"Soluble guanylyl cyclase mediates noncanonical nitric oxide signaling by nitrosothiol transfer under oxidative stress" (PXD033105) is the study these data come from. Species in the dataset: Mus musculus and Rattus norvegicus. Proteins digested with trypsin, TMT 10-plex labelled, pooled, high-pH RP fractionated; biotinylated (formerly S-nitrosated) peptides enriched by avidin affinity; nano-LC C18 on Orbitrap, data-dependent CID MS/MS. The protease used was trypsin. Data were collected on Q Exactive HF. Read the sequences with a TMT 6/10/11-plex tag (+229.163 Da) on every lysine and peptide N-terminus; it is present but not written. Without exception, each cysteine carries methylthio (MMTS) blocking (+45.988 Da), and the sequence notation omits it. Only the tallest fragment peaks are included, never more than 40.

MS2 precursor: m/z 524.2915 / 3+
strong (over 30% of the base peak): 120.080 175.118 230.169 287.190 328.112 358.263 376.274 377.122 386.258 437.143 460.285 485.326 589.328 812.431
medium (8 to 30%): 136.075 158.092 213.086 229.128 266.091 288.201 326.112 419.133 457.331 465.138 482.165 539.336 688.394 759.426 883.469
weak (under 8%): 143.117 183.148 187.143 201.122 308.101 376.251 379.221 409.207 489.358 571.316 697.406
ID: GVVPDDAVETLAR [99%]
Modified residues: only the fixed ones; Calculated monoisotopic mass: 1569.8565 Da; Matched intensity: 61%; Residues whose order the peaks leave open: P4-D5, T10-A12
Fragment assignments: y1 = 175.118, y4 = 460.285, y5 = 589.328, y6 = 688.394, y7 = 759.426, b1 = 287.190, b2 = 386.258, b3 = 485.326, b5 = 697.406, b6 = 812.431, b7 = 883.469, y1-NH3 = 158.092, y2-NH3 = 229.128, y5-H2O = 571.316, a2 = 358.263, a3 = 457.331, int. PD = 213.086, int. PDD = 328.112, whole tag = 230.169